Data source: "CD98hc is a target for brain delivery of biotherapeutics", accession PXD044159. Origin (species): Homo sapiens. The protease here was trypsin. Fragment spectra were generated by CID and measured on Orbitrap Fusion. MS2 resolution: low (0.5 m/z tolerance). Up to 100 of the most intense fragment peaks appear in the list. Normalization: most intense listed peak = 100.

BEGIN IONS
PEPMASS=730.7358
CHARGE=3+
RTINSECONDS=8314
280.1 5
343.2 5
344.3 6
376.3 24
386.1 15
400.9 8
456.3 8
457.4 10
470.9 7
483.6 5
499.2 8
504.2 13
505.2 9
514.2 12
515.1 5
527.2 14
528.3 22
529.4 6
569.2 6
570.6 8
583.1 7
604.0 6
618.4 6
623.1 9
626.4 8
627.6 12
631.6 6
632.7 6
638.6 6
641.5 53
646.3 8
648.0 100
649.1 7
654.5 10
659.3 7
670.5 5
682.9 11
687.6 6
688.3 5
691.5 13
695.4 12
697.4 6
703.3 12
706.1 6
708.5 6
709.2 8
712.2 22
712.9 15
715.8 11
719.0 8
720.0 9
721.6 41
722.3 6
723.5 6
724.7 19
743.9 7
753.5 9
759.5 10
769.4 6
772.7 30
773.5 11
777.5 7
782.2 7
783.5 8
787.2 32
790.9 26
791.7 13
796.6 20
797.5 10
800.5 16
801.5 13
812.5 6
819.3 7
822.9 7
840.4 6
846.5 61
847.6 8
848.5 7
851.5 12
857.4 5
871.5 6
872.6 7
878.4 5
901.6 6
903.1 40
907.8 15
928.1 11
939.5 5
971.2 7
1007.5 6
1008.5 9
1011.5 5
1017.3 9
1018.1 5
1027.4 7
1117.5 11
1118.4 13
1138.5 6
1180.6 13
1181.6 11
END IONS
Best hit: TFHIFYQLLSGAGEHLK(tmt)
ID confidence: almost certain
PTMs: a TMT 6/10/11-plex tag on K17
Formula: C101[13C]4H157N24[15N]O26
Monoisotopic mass: 2189.1836 Da
Precursor mass error: +0.9 ppm
Measured neutral mass: 2189.186 Da
Residues whose order the peaks leave open: T1-F2, S10-G11, G13-E14
Assignments: {"y1": 376.3, "b3": 386.1, "b4": 499.2, "y8^2": 514.2, "y3": 626.4, "y10^2": 627.6, "b5": 646.3, "y15^3": 648.0, "b11^2": 654.5, "y11^2": 691.5, "precursor-H2O^3": 724.7, "y5": 812.5, "y13^2": 846.5, "b15^2": 851.5, "y14^2": 903.1}